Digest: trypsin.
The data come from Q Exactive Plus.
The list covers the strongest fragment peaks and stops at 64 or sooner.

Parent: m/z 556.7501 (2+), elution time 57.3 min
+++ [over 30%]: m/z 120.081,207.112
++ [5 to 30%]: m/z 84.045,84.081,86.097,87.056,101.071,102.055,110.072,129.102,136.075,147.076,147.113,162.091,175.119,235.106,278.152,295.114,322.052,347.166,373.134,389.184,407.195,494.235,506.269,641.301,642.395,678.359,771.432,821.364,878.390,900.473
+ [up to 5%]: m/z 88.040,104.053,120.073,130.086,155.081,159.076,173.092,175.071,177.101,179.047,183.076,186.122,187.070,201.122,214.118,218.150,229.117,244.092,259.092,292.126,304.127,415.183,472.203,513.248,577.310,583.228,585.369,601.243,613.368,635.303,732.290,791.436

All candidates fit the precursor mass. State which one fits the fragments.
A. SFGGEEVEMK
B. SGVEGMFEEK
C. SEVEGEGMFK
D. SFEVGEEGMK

The answer is A. For the b and y ions, the match counts are 9 for A, 1 for B, 1 for C and 4 for D.

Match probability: 99%
Fragment matches:
84.05 → immonium E-H2O
84.08 → immonium K-NH3
102.06 → immonium E
104.05 → immonium M
120.08 → immonium F
129.10 → y1-H2O
130.09 → y1-NH3
147.11 → y1
159.08 → int GE-CO
187.07 → int GE
201.12 → int EV-CO
207.11 → a2
229.12 → int EV
235.11 → b2
244.09 → int GGE
259.09 → int EE
278.15 → y2
292.13 → b3
373.13 → int GGEE
389.18 → y3-H2O
407.20 → y3
415.18 → int GEEV
506.27 → y4
635.30 → y5
821.36 → y7
878.39 → y8